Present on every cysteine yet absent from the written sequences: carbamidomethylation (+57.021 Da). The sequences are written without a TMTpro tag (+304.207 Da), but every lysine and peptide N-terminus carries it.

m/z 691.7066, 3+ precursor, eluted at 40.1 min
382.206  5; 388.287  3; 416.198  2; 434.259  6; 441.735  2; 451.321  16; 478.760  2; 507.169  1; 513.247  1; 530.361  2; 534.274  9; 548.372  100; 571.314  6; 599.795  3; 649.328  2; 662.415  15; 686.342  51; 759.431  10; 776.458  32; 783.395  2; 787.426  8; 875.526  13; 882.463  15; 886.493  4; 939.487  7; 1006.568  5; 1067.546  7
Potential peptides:
#1 EHDPVGQMVNNPK (confidence 99%)
Formula: C77[13C]14H147N21[15N]4O27S
Matched intensity: 94%
Backbone bonds with an ion: 12 of 12
From protein: Exportin-2 (CSE1L, P55060)
Protein positions: 913-925
Species: Homo sapiens
Neutral mass: 2072.098 Da
Residues whose order the peaks leave open: none
Fragment annotation: y1 +K = 451.321, y2 +P = 548.372, y3 +N = 662.415, y4 +N = 776.458, y5 +V = 875.526, y6 +M = 1006.568, b1 +E = 434.259, b2 +H = 571.314, b3 +D = 686.342, b4 +P = 783.395, b5 +V = 882.463, b5(2+) = 441.735, b6 +G = 939.487, b7 +Q = 1067.546, b7(2+) = 534.274, b8(2+) +M = 599.795, b9(2+) +V = 649.328, y2-H2O = 530.361, y4-NH3 = 759.431, internal PVGQ = 382.206, internal VGQM = 416.198, internal PVGQM = 513.247

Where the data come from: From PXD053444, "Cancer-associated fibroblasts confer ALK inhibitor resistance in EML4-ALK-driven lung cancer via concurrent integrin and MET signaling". organism=Homo sapiens. The study asks how cancer-associated fibroblasts make EML4-ALK-driven non-small cell lung cancer cells resistant to ALK kinase inhibitors. Cell-type-specific labelling with amino acid precursors (CTAP) was combined with TMTpro 16-plex expression proteomics to compare cancer cells in monoculture and in coculture with fibroblasts, treated with vehicle (DMSO) or an ALK inhibitor, with 4 replicates each. All runs here are high-pH fractions of one multiplexed pool. Urea lysis, reduction/alkylation, Lys-C digestion, TMTpro 16-plex labelling, pooling, high-pH reversed-phase fractionation into 24 concatenated fractions; nanoLC C18 120-min gradient, Q Exactive HF-X, top-20 DDA. Sample conditions: run type: fraction series; extract: whole proteome (no phospho-enrichment); tmt channels: vehicle (DMSO) or ALK inhibitor (AL1), monoculture or coculture with fibroblasts, 4 replicates each; fraction: 11.